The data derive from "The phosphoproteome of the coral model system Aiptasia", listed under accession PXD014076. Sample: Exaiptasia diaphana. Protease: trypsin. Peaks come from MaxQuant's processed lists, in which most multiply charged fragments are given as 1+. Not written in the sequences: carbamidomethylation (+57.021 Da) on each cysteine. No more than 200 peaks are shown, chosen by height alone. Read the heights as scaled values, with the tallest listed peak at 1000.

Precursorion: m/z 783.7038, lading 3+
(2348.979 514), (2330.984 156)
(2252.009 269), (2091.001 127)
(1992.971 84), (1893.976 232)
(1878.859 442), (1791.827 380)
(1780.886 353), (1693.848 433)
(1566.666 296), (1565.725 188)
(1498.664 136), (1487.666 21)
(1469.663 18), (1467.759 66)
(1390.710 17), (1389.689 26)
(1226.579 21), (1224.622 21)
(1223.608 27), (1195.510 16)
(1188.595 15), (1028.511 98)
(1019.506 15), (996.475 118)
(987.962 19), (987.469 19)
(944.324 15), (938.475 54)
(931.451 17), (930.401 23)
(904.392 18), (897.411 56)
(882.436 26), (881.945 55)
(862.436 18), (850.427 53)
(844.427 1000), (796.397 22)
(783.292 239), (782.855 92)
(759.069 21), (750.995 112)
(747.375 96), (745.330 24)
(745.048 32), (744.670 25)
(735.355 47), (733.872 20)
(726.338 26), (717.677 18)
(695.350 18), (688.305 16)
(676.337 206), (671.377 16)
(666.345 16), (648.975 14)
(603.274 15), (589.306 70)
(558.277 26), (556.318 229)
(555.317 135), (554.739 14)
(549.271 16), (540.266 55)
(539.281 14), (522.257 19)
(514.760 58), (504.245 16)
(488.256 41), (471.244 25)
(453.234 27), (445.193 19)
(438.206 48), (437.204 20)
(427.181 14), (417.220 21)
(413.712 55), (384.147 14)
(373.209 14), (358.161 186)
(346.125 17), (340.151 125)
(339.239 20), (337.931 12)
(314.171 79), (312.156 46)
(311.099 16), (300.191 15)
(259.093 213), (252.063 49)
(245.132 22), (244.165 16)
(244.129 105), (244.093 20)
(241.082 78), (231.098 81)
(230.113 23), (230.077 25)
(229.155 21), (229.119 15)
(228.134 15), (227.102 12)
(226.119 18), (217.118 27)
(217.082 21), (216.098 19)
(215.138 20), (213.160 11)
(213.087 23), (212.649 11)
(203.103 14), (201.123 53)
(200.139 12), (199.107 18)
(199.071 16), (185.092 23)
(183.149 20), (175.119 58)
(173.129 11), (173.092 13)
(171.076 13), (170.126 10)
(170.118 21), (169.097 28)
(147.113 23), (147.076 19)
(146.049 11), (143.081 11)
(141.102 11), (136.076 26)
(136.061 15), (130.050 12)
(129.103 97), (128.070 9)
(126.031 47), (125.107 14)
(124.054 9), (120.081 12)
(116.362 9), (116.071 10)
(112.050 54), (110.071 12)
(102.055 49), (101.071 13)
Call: EEVLSPLKEES[+79.9663]PSPASTANQR
Estimated confidence: very high, 99%
Calculated monoisotopic mass: 2348.0897 Da; Precursor mass error: -0.1 ppm; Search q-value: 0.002; Observed mass: 2348.090 Da; Stretches of unproven order: P6-E10, N19-Q20
Peaks accounted for:
844.427  y8
1878.859  y17
1693.848  y16-H3PO4
1791.827  y16
1780.886  y17-H3PO4
1893.976  y18-H3PO4
259.093  b2
676.337  y6
358.161  b3
2091.001  y19
340.151  b3-H2O
996.475  y18++
1028.511  y10
747.375  y7
231.098  a2
241.082  b2-H2O
589.306  y5
175.119  y1
514.760  y10++
413.712  y8-H2O++
540.266  b5-H2O
201.123  internal LS
102.055  a1
488.256  y4
169.097  internal PA
1223.608  b11-H3PO4
453.234  b4-H2O
558.277  b5
471.244  b4
185.092  internal SP
1226.579  y12-H3PO4
417.220  y3
1487.666  b13-H2O
1224.622  b11-H3PO4 M+1
339.239  internal PLK
987.469  y18-H2O++
931.451  y9
549.271  y11-H3PO4++
1195.510  y11
300.191  internal VLS
229.119  internal EV
101.071  imm. Q
173.092  internal TA
213.160  internal VL
173.129  internal LS-CO
141.102  internal PA-CO